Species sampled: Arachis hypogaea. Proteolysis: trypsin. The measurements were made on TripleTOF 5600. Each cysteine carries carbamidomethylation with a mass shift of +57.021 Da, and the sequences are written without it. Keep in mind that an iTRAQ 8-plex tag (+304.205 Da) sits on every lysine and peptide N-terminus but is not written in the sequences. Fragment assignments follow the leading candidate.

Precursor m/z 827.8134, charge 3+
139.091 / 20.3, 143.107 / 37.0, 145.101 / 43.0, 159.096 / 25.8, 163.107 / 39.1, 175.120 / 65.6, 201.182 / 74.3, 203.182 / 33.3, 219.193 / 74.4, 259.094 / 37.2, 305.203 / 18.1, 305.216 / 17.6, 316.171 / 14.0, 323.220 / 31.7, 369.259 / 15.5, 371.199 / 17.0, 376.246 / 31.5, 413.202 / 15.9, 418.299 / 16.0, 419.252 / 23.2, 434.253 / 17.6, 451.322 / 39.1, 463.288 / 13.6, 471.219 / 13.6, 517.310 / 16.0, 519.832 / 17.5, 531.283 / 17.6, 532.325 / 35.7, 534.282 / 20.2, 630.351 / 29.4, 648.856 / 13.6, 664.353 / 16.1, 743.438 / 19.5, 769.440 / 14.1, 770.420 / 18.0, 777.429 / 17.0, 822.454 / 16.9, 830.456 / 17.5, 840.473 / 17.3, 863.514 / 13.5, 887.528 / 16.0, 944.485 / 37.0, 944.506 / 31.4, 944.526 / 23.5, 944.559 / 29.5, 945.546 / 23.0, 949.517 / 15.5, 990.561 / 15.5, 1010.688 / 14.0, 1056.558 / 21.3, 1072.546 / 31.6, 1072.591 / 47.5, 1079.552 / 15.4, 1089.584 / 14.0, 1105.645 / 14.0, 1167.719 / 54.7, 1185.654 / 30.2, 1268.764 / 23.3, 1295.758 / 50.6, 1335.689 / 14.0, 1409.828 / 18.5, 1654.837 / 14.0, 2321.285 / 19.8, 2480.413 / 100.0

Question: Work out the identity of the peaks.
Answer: 175.120 is y1+, 1167.719 is b5+, 1072.591 is y10+, 944.506 is y9+, 1185.654 is y11+, 630.351 is y5+, 743.438 is y6+, 1409.828 is b7+, 531.283 is y4+, 519.832 is b4++, 830.456 is y7+, 369.259 is b1++, 769.440 is b8++, 463.288 is b3++, 648.856 is y12-H2O++

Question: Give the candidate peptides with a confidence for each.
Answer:
1. KTSLEELQGGSLVNLER, probability 0.99